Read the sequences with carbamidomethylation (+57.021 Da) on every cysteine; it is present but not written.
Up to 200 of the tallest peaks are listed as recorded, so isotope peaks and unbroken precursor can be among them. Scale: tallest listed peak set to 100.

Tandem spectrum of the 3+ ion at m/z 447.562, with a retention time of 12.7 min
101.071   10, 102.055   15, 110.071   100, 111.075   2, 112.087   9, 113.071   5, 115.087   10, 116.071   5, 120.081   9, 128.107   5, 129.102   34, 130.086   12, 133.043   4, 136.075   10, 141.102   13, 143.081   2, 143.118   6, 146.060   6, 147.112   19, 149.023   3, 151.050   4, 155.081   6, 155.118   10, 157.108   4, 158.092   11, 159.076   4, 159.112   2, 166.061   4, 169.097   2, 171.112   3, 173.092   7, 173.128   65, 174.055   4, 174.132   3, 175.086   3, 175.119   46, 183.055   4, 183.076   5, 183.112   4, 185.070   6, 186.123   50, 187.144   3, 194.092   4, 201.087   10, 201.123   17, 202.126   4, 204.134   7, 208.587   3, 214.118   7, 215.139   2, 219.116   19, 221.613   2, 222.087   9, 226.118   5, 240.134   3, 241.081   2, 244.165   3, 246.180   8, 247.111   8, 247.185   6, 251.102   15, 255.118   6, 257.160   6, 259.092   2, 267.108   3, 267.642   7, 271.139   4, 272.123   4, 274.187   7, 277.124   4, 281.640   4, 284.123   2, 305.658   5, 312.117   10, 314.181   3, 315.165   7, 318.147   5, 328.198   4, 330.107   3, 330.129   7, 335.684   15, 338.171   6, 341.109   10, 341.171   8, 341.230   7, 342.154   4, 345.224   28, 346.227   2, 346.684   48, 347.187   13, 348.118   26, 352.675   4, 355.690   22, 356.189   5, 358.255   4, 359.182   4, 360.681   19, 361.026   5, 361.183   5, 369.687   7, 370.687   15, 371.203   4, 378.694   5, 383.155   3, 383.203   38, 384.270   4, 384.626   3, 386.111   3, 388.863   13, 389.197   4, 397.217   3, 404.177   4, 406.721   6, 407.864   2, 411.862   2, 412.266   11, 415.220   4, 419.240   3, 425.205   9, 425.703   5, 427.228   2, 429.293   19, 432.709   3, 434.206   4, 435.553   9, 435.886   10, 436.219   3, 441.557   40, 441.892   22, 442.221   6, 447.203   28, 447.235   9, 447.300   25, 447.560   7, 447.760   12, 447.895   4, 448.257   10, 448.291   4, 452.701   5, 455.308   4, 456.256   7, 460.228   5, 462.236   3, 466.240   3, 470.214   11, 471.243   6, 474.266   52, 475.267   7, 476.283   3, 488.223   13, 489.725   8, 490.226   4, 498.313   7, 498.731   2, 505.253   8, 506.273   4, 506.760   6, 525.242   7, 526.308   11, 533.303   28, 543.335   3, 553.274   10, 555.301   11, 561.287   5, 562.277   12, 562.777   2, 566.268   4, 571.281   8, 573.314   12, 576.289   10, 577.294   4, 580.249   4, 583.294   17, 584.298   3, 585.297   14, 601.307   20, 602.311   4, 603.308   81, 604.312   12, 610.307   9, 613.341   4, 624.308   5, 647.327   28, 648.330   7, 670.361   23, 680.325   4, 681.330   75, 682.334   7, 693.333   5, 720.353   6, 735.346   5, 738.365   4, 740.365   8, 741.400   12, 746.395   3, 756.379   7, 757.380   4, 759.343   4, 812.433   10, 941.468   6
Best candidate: W(ox)RELHEEAVR
Est. probability: 70%
Other contenders: something else (30%)
Fragment ions: imm. E (102.055), imm. H (110.071), imm. H iso1 (111.075), imm. R-NH3 (112.087), y1-H2O (157.108), y1-NH3 (158.092), a1 (175.086), y1 (175.119), y2-NH3 (257.160), y2 (274.187), internal EEA-H2O (312.117), y3-NH3 (328.198), internal EEA (330.129), b2-H2O (341.171), b2-NH3 (342.154), y3 (345.224), y3 iso1 (346.227), b2 (359.182), b5-H2O^2+ (360.681), b5-H2O^2+ iso1 (361.183), b5^2+ (369.687), y6^2+ (370.687), b6-H2O^2+ (425.205), b6-H2O^2+ iso1 (425.703), y7^2+ (427.228), b6^2+ (434.206), precursor-H2O^3+ (441.557), precursor-H2O^3+ iso1 (441.892), precursor^3+ (447.560), precursor^3+ iso1 (447.895), y4-H2O (456.256), a3 (460.228), b3-H2O (470.214), y4 (474.266), y4 iso1 (475.267), b3 (488.223), b7-H2O^2+ (489.725), b7-H2O^2+ iso1 (490.226), b7^2+ (498.731), b8-H2O^2+ (525.242), y9-NH3^2+ (561.287), a4 (573.314), b4-H2O (583.294), b4-H2O iso1 (584.298), y5-H2O (585.297), b4 (601.307), b4 iso1 (602.311), y5 (603.308), y5 iso1 (604.312), b5-H2O (720.353), b5 (738.365), y6 (740.365)

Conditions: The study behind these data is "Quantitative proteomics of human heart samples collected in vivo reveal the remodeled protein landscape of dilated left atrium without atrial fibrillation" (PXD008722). The origin of the sample is Homo sapiens. Sample conditions: material: right atrium biopsy; clinical group: mitral valve regurgitation; fraction: 11. Protein cleavage by trypsin. Recorded with HCD fragmentation (instrument: Q Exactive).